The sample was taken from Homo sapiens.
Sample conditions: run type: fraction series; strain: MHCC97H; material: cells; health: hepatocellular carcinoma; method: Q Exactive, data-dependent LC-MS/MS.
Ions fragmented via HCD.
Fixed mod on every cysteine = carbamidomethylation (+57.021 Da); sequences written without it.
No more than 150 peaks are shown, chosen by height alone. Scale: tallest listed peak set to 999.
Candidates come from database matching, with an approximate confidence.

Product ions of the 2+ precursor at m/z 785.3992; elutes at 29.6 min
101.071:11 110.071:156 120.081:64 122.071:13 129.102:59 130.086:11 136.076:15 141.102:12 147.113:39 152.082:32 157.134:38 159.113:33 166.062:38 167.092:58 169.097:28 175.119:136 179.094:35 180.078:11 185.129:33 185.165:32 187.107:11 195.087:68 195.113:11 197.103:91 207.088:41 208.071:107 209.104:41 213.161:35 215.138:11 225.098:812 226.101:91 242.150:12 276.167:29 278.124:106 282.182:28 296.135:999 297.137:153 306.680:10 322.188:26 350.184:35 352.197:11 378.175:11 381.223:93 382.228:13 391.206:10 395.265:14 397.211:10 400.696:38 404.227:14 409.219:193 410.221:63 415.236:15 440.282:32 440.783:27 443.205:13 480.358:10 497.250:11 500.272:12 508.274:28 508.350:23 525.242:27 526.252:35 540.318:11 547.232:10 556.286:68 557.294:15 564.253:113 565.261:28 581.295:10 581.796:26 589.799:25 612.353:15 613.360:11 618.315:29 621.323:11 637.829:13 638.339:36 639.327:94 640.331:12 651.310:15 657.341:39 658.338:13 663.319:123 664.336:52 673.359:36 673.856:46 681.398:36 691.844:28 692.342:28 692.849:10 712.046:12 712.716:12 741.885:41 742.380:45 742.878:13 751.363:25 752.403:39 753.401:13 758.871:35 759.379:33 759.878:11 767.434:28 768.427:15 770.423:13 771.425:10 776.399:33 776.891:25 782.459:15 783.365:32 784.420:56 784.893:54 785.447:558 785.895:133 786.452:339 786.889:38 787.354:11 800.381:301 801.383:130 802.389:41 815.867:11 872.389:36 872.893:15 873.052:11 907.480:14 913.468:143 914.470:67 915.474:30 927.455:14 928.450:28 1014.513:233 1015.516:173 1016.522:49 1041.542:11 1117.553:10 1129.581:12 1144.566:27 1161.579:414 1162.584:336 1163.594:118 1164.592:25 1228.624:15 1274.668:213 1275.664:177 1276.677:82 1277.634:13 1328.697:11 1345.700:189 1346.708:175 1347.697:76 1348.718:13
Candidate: SHAIFTIHVCQTR, 0.99
Calculated mass: 1568.7882 Da
Precursor mass error: -2.8 ppm
Explained intensity: 70%
Backbone bonds with an ion: 12 of 12
Protein match: Kinesin-like protein KIF21A (KIF21A, Q7Z4S6)
Position in protein: 226-238
Organism: Homo sapiens
Observed mass: 1568.784 Da
Fragment assignments: immonium Q (101.07), immonium H (110.07), immonium F (120.08), int. AI-CO (157.13), y1 (175.12), int. AI (185.13), a2 (197.10), b2-H2O (207.09), int. HA (209.10), int. TI (215.14), b2 (225.10), b2 iso1 (226.10), y2 (276.17), b3-H2O (278.12), b3 (296.14), b3 iso1 (297.14), int. HAI (322.19), int. TIH (352.20), a4 (381.22), a4 iso1 (382.23), b4-H2O (391.21), y6^2+ (400.70), y3 (404.23), b4 (409.22), b4 iso1 (410.22), y4-NH3 (547.23), b5 (556.29), b5 iso1 (557.29), y4 (564.25), y4 iso1 (565.26), y9^2+ (581.30), y10^2+ (637.83), b6-H2O (639.33), b6-H2O iso1 (640.33), b6 (657.34), b6 iso1 (658.34), y5 (663.32), y11^2+ (673.36), y11^2+ iso1 (673.86), y12^2+ (741.89), y12^2+ iso1 (742.38), y12^2+ iso2 (742.88), b7-H2O (752.40), b7-H2O iso1 (753.40), b7 (770.42), b7 iso1 (771.43), precursor-H2O^2+ (776.40), precursor-NH3^2+ (776.89), y6-NH3 (783.37), y6 (800.38), y6 iso1 (801.38), y6 iso2 (802.39), b8 (907.48), y7 (913.47), y7 iso1 (914.47), y7 iso2 (915.47), y8 (1014.51), y8 iso1 (1015.52), y8 iso2 (1016.52), y9-NH3 (1144.57), y9 (1161.58), y9 iso1 (1162.58), y9 iso2 (1163.59), y9 iso3 (1164.59), y10 (1274.67), y10 iso1 (1275.66), y10 iso2 (1276.68), y11 (1345.70), y11 iso1 (1346.71)